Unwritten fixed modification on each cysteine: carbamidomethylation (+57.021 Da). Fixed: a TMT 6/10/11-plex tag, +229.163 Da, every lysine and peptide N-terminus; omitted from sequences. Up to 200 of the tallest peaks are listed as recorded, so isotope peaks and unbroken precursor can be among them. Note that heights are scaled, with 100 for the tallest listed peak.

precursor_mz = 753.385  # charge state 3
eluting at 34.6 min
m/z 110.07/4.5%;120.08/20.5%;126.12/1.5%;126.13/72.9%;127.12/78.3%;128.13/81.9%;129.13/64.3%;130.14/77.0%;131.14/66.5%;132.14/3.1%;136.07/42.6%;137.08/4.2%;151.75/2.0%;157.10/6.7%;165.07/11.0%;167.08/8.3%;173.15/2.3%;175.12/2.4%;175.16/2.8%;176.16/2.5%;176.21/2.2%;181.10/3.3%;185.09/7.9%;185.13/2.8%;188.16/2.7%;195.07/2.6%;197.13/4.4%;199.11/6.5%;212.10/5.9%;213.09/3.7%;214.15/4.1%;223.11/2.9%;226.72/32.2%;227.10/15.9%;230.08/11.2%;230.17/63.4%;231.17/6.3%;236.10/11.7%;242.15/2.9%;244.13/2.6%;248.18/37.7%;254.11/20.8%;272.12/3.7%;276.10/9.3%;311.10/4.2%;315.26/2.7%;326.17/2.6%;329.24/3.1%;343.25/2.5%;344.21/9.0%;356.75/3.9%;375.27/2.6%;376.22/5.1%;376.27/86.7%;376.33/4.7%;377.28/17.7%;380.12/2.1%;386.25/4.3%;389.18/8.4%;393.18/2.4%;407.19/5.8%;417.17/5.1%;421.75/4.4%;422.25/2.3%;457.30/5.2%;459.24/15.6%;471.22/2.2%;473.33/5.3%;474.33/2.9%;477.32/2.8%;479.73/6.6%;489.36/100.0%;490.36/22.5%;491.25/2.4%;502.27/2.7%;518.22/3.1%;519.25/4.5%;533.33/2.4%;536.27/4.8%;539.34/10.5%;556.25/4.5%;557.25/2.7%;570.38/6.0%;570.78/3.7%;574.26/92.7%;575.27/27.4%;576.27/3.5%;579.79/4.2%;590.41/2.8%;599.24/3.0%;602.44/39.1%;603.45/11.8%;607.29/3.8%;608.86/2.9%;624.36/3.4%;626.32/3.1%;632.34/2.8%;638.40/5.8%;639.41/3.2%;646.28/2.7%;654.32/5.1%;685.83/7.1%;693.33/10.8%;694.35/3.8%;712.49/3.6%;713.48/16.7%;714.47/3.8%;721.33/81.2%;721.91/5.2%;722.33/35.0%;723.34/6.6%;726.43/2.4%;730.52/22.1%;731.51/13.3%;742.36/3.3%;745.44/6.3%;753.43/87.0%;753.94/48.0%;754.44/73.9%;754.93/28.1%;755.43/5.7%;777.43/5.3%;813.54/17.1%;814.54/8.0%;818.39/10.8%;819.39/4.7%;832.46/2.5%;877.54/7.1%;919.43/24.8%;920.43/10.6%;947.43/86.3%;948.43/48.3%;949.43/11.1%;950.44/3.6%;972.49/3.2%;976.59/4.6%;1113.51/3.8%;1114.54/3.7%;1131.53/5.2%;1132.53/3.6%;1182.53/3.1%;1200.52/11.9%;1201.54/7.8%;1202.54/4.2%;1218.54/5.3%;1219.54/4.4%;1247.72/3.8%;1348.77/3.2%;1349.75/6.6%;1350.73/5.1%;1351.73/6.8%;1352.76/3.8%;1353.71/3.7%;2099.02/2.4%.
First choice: NDDFPEPSSYM[Oxidation]QLLK
Chance of being right: 99%
PTMs: oxidation on M11
Calculated mass: 2257.1342 Da
Share of listed intensity explained: 69%
Labelled peaks:
120.08,imm F
126.12,reporter
126.13,reporter
127.12,reporter
128.13,reporter
129.13,reporter
130.14,reporter
131.14,reporter
132.14,reporter M+1
136.07,imm Y
137.08,imm Y M+1
157.10,PS-CO internal
167.08,PS-H2O internal
185.09,PS internal
199.11,PE-CO internal
214.15,QL-CO internal
227.10,PE internal
230.17,intact tag
231.17,intact tag M+1
242.15,QL internal
254.11,PSS-H2O internal
272.12,PSS internal
276.10,M[Oxidation]Q internal
311.10,YM[Oxidation] internal
344.21,b1
376.27,y1
377.28,y1 M+1
389.18,M[Oxidation]QL internal
459.24,b2
471.22,FPEP internal
489.36,y2
490.36,y2 M+1
502.27,M[Oxidation]QLL internal
556.25,b3-H2O
557.25,b3-H2O M+1
574.26,b3
575.27,b3 M+1
576.27,b3 M+2
602.44,y3
603.45,y3 M+1
693.33,a4
712.49,y4-H2O
713.48,y4-NH3
721.33,b4
722.33,b4 M+1
723.34,b4 M+2
813.54,y5-CH4SO
814.54,y5-CH4SO M+1
818.39,b5
819.39,b5 M+1
877.54,y5
919.43,a6
920.43,a6 M+1
947.43,b6
948.43,b6 M+1
949.43,b6 M+2
950.44,b6 M+3
976.59,y6-CH4SO
1113.51,b8-H2O
1200.52,b9-H2O
1218.54,b9
1219.54,b9 M+1
1247.72,y9-CH4SO

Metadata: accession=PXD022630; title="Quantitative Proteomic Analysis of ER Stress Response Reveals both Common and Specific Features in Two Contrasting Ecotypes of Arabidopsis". The sample was prepared from Arabidopsis thaliana. Sample details: material: whole seedlings. Proteins were digested with trypsin. For these measurements the instrument was Q Exactive and fragmentation was done by HCD.